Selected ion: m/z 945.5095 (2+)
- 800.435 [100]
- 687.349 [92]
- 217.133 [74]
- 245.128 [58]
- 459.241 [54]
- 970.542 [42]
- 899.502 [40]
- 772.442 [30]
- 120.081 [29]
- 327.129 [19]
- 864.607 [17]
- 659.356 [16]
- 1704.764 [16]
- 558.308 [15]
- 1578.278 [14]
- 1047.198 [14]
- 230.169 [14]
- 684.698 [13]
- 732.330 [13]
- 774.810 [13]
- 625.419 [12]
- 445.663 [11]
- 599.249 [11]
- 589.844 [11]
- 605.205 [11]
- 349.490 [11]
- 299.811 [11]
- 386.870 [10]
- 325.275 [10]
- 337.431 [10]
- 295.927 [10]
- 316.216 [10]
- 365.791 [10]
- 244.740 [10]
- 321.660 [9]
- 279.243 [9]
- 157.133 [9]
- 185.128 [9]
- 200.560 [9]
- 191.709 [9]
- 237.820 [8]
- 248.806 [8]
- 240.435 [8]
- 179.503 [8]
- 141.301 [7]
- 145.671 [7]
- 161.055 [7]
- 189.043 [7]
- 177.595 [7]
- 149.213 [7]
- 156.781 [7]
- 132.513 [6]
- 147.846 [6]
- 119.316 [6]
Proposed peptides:
- [+229.1629]-NDVELVAINDPFITT: 60%
- none of these: 40%
Matched peaks: [(120.08, "immonium F"), (230.17, "intact tag"), (316.22, "a1"), (327.13, "int NDP"), (459.24, "b2"), (558.31, "b3"), (659.36, "a4"), (687.35, "b4"), (772.44, "a5"), (800.44, "b5"), (899.50, "b6"), (970.54, "b7")]

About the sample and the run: The origin of the sample is Lathyrus oleraceus subsp. oleraceus. Recorded for this sample: material: seed protein isolate. The digesting enzyme was trypsin. Measured on Q Exactive (HCD).